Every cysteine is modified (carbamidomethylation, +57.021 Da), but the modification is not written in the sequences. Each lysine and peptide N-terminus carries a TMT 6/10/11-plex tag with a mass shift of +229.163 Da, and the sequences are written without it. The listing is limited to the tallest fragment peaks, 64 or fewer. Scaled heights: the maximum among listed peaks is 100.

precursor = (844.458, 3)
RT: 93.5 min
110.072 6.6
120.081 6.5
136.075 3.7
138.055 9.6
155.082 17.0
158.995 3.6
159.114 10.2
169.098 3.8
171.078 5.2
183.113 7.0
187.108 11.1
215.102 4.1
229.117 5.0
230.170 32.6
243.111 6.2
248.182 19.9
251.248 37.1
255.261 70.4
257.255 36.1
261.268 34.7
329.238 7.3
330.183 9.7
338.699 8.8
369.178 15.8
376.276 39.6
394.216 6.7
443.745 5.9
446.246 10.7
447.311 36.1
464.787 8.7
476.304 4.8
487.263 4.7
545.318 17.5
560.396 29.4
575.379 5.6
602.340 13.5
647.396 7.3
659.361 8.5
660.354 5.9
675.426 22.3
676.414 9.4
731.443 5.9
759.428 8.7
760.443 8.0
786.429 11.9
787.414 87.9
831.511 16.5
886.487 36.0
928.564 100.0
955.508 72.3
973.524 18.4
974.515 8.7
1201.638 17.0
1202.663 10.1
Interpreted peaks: 376.276 (y1), 447.311 (y2), 560.396 (y3), 675.426 (y4), 831.511 (y6), 928.564 (y7), 464.787 (y7 2+), 446.246 (b2), 545.318 (b3), 602.340 (b4), 659.361 (b5), 787.414 (b6), 886.487 (b7), 973.524 (b8), 1201.638 (b10), 955.508 (b8-H2O), 759.428 (a6), 155.082 (int(PG)), 159.114 (int(VS-CO)), 169.098 (int(VS-H2O)), 187.108 (int(VS)), 215.102 (int(VD)), 229.117 (int(Q[Deamidated]V)), 243.111 (int(GGQ)), 369.178 (int(PGVD)), 230.170 (tag ion)
Proposed sequence: SQ[Deamidated]VGGQVSVEVDSTPGVDLAK (0.98)
Calculated mass: 2530.3532 Da
Intensity explained: 64%
Cleavages seen: 14 of 20
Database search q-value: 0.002
Protein match: Keratin, type I cytoskeletal 19 (Krt19, P19001)
Protein positions: 230-250
Precursor neutral mass: 2530.352 Da
Order taken from the database: S1-Q2, V9-E10, V11-T14, G16-V17

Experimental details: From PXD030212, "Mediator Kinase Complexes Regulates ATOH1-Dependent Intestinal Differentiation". The analysed material came from Mus musculus. Recorded for this sample: material: small intestinal organoids. Digestion of the proteins employed trypsin. MS used: Orbitrap Exploris 480.